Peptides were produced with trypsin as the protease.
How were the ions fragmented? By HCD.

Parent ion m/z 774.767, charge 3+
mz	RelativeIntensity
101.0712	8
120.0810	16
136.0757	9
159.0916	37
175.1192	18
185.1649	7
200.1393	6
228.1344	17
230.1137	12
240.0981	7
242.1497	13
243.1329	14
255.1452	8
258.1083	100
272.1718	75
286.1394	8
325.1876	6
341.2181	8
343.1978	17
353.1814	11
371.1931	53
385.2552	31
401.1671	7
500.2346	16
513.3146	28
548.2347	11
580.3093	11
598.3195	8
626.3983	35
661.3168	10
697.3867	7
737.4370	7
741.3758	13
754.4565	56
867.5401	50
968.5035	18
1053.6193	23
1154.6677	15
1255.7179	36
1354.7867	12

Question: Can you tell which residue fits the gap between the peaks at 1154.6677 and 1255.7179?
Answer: Delta = 101.0502; match: threonine (T) (residue mass 101.0477).

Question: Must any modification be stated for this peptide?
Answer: Yes. What should be reported: carbamylation on the N-terminus.

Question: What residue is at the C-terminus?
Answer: The residue is arginine (R).

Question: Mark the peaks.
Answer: 258.1083 b2, 272.1718 y2, 754.4565 y6, 371.1931 b3, 867.5401 y7, 159.0916 immonium W, 1255.7179 y10, 626.3983 y5, 385.2552 y3, 513.3146 y4, 1053.6193 y8, 175.1192 y1, 968.5035 b8, 343.1978 a3, 228.1344 internal LN, 500.2346 b4, 1154.6677 y9, 243.1329 internal IE, 741.3758 b6, 242.1497 internal QL, 230.1137 a2, 1354.7867 y11, 353.1814 b3-H2O, 255.1452 y2-NH3, 341.2181 internal LNL, 101.0712 immonium Q, 240.0981 b2-H2O, 737.4370 y6-NH3, 200.1393 internal LN-CO

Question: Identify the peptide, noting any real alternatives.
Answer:
* (+43.01)-DVIEQLNLVTTWLQLQIPR (confidence 99%)